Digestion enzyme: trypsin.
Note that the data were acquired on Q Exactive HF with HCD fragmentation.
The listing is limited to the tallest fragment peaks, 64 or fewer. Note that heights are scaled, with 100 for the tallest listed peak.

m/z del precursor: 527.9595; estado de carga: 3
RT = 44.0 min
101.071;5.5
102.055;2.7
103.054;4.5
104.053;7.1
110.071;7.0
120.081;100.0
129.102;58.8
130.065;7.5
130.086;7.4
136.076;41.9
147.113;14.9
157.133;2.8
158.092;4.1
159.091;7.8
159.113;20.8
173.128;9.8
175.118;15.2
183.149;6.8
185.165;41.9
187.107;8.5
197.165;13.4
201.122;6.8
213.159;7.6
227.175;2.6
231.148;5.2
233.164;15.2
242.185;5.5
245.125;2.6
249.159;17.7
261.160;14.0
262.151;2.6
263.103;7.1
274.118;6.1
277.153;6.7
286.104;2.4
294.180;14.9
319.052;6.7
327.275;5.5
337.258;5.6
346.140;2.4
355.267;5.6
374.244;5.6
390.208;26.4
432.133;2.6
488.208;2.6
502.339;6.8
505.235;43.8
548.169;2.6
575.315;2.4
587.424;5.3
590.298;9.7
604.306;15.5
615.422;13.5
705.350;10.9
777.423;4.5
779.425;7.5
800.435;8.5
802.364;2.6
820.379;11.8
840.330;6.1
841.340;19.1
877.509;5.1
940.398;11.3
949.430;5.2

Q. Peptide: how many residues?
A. Number of residues: 13.

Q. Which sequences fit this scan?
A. KIIFLFDTVDQSR
Assignment confidence: 0.99

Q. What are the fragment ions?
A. 175.118: y1, 262.151: y2, 390.208: y3, 505.235: y4, 604.306: y5, 705.350: y6, 820.379: y7, 242.185: b2, 355.267: b3, 502.339: b4, 615.422: b5, 877.509: b7, 158.092: y1-NH3, 245.125: y2-NH3, 488.208: y4-NH3, 802.364: y7-H2O, 949.430: y8-H2O, 337.258: b3-H2O, 327.275: a3, 587.424: a5, 374.244: int(IIF), 101.071: imm Q, 120.081: imm F